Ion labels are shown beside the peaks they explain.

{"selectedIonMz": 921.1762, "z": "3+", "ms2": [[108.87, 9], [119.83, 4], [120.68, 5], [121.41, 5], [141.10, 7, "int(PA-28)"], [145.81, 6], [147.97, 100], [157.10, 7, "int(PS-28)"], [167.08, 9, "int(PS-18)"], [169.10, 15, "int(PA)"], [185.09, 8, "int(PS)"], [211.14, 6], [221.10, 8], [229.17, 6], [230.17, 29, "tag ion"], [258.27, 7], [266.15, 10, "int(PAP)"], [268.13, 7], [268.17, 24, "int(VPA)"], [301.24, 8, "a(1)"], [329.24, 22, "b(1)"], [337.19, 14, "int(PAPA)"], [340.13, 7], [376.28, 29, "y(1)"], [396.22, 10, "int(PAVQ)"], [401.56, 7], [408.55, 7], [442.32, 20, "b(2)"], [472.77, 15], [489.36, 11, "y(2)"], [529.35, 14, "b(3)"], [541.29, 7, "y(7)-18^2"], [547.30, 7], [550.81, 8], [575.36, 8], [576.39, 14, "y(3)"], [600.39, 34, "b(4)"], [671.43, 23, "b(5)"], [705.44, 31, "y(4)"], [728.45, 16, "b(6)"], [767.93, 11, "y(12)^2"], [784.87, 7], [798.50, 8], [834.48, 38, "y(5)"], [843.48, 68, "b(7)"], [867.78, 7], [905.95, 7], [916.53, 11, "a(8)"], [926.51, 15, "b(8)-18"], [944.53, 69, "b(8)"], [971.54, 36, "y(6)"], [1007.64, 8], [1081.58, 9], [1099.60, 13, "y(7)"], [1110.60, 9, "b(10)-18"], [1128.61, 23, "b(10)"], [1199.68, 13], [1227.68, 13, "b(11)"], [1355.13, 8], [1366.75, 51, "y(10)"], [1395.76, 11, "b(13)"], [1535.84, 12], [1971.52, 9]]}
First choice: (tmt)-VISAAGDTPSVPAPAVQHEESIK(tmt), 99%
PTMs: a TMT 6/10/11-plex tag on the N-terminus and a TMT 6/10/11-plex tag on K23; Formula: C116[13C]8H203N29[15N]2O39; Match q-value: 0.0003; Source protein: MICOS complex subunit MIC60 (IMMT, A0A8C0ML82); Protein's organism: Canis lupus

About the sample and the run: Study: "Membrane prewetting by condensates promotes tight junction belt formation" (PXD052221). Sample origin: Canis lupus familiaris. Conditions of this sample: strain: MDCK-II. Peptides were produced with trypsin as the protease. The mass spectrometer used for acquisition was Orbitrap Fusion Lumos.